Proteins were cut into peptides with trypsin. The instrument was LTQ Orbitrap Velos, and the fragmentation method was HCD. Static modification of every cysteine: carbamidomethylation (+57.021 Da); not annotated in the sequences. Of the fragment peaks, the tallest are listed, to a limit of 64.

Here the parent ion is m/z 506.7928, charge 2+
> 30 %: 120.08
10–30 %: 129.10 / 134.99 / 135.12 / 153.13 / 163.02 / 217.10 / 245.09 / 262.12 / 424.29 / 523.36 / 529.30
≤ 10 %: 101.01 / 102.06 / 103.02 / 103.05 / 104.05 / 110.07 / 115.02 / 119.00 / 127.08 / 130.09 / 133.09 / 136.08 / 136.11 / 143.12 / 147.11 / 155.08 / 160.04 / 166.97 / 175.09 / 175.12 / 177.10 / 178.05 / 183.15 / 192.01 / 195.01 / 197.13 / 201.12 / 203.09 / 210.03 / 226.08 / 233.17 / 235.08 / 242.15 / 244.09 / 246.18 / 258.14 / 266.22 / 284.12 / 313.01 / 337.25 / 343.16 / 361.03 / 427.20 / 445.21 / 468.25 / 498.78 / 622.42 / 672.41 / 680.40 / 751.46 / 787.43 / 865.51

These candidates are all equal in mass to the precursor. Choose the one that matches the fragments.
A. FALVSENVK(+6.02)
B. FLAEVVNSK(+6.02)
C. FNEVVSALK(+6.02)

FNEVVSALK(+6.02), labeled C.

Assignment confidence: 0.99
Explained peaks: 102.06 = imm. E; 120.08 = imm. F; 135.12 = y1-18; 136.11 = y1-17; 153.13 = y1; 226.08 = int. NE-18; 244.09 = int. NE; 245.09 = b2-17; 258.14 = int. VSA; 262.12 = b2; 266.22 = y2; 337.25 = y3; 343.16 = int. NEV; 424.29 = y4; 523.36 = y5; 622.42 = y6; 751.46 = y7; 865.51 = y8